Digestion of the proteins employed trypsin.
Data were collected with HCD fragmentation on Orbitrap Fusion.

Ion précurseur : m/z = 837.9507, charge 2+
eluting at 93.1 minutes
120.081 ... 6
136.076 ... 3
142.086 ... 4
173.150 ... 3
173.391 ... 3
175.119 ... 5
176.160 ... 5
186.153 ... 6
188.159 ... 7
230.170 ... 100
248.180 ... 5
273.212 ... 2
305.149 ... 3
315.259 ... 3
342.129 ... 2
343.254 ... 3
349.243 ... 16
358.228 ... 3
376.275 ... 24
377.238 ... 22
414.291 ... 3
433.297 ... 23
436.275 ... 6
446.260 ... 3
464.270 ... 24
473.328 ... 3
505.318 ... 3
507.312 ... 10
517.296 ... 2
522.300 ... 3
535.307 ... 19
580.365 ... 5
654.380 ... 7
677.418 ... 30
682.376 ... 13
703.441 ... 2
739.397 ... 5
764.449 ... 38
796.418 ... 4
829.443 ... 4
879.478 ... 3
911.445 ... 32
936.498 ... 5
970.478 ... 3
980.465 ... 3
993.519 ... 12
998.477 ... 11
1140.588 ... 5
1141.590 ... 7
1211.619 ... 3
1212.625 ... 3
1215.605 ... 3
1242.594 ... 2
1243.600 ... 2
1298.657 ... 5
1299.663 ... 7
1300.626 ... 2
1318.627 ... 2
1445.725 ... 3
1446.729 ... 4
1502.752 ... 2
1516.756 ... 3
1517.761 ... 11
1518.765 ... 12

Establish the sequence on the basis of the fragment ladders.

At charge 2+, a precursor m/z of 837.9507 gives a neutral mass of 1673.887 Da.

Start at 19.018 (water plus a proton) and follow the y series from the C-terminus:
y1 376.275: +357.257 = K(+229.16)
y2 433.297: +57.022 = G
y3 580.365: +147.068 = F
y4 677.418: +97.053 = P
y5 764.449: +87.031 = S
y6 879.478: +115.029 = D
y7 936.498: +57.020 = G
y8 993.519: +57.021 = G
y9 1140.588: +147.069 = F
y10 1211.619: +71.031 = A
y11 1298.657: +87.038 = S
Whole peptide (MH+) minus the last y ion: 376.24 = F with the terminal +229.16

For the b series, read from the N-terminus and start from a proton (1.007):
b1 377.238: +376.231 = F with the terminal +229.16
b2 464.270: +87.032 = S
b3 535.307: +71.037 = A
b4 682.376: +147.069 = F
b5 739.397: +57.021 = G
b6 796.418: +57.021 = G
b7 911.445: +115.027 = D
b8 998.477: +87.032 = S
b10 1242.594: +244.117 = a gap, perhaps F + P, or L/I + M
Last b ion to whole peptide (MH+, less water): 414.29 = a gap, perhaps G + K(+229.16)

matched_peptide = [TMT6plex]-FSAFGGDSPFGK[TMT6plex]; calculated_mass = 1673.882 Da.

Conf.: firm, 99%
Fragment annotation:
- 120.081: imm F
- 230.170: tag ion
- 349.243: a1
- 376.275: y1
- 377.238: b1
- 433.297: y2
- 436.275: a2
- 446.260: b2-H2O
- 464.270: b2
- 507.312: a3
- 517.296: b3-H2O
- 535.307: b3
- 580.365: y3
- 654.380: a4
- 677.418: y4
- 682.376: b4
- 739.397: b5
- 764.449: y5
- 796.418: b6
- 879.478: y6
- 911.445: b7
- 936.498: y7
- 970.478: a8
- 980.465: b8-H2O
- 993.519: y8
- 998.477: b8
- 1140.588: y9
- 1141.590: y9 isotope
- 1211.619: y10
- 1212.625: y10 isotope
- 1242.594: b10
- 1243.600: b10 isotope
- 1298.657: y11
- 1299.663: y11 isotope